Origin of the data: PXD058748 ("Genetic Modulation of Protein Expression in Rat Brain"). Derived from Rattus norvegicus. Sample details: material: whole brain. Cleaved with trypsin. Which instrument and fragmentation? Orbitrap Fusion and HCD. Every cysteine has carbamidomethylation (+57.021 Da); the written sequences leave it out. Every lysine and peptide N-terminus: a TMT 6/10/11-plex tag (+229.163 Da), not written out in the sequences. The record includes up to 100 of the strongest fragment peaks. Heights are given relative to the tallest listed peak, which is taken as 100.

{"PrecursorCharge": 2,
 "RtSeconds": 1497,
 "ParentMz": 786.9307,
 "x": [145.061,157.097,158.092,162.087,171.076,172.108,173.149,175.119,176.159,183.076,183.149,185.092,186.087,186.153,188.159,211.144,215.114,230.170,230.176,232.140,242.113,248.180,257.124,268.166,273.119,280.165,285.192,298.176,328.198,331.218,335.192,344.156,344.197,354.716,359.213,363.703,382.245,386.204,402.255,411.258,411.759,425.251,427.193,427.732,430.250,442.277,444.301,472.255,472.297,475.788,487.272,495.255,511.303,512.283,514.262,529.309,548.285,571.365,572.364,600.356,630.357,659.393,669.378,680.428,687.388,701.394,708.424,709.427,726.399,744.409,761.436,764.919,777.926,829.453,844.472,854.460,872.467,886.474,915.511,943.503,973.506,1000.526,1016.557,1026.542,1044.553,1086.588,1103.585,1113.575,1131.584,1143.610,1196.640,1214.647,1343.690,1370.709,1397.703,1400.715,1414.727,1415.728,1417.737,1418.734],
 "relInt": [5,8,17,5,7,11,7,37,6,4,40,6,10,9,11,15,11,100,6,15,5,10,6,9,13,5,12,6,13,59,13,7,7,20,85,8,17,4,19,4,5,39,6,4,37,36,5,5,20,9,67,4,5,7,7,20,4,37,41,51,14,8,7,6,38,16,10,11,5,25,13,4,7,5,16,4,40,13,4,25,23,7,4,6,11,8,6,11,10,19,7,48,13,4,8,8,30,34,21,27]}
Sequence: EAGLSGQATSPLGR [0.99]
Error: -0.1 ppm | Share of listed intensity explained: 72% | From protein: Atypical kinase COQ8A, mitochondrial (Coq8a, Q5BJQ0) | Protein's organism: Rattus norvegicus | Neutral mass: 1571.847 Da | Residues whose order the peaks leave open: P11-L12
Ions assigned: {"int. SG": 145.061, "int. SP-CO": 157.097, "y1-NH3": 158.092, "y1": 175.119, "int. PL-CO": 183.149, "int. SP": 185.092, "int. GQ": 186.087, "int. PL": 211.144, "y2-NH3": 215.114, "whole tag": 230.170, "y2": 232.140, "int. GQA": 257.124, "int. PLG": 268.166, "int. SGQ": 273.119, "int. SPL-H2O": 280.165, "int. SPL": 298.176, "y3-NH3": 328.198, "a1": 331.218, "int. SGQA": 344.156, "b1": 359.213, "int. LSGQ": 386.204, "a2": 402.255, "y4-NH3": 425.251, "b2": 430.250, "y4": 442.277, "b3": 487.272, "y5-H2O": 511.303, "y5-NH3": 512.283, "y5": 529.309, "a4": 572.364, "b4": 600.356, "y6": 630.357, "a5": 659.393, "b5-H2O": 669.378, "b5": 687.388, "y7": 701.394, "b6-H2O": 726.399, "b6": 744.409, "parent-H2O++": 777.926, "y8": 829.453, "a7": 844.472, "b7-H2O": 854.460, "b7": 872.467, "y9": 886.474, "a8": 915.511, "b8": 943.503, "y10": 973.506, "a9": 1016.557, "b9-H2O": 1026.542, "b9": 1044.553, "y11": 1086.588, "a10": 1103.585, "b10-H2O": 1113.575, "b10": 1131.584, "y12": 1143.610, "y13-H2O": 1196.640, "y13": 1214.647}